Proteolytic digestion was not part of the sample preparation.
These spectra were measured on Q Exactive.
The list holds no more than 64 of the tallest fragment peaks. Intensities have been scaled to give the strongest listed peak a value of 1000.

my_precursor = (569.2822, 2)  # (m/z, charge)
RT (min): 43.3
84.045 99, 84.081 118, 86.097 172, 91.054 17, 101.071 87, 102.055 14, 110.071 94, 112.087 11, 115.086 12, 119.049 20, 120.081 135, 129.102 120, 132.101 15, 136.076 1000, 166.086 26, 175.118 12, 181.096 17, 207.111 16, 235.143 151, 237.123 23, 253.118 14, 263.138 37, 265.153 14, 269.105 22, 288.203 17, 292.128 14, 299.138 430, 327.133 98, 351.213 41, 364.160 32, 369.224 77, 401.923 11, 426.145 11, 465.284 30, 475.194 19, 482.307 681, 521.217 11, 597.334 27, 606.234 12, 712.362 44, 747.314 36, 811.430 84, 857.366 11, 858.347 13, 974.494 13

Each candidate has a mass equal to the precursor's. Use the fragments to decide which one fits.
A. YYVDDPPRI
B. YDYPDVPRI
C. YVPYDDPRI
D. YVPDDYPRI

Chosen: A (YYVDDPPRI). The b and y ions that match come to 8 for A, 3 for B, 4 for C and 4 for D.

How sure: almost certain, 99%
Peaks accounted for:
m/z 136.08: imm(Y)
m/z 482.31: y4
m/z 299.14: a2
m/z 86.10: imm(L/I)
m/z 235.14: int YV-CO
m/z 327.13: b2
m/z 811.43: y7
m/z 712.36: y6
m/z 351.21: int PPR
m/z 263.14: int YV
m/z 465.28: y4-NH3
m/z 597.33: y5
m/z 288.20: y2
m/z 132.10: y1
m/z 974.49: y8
m/z 112.09: imm(R-NH3)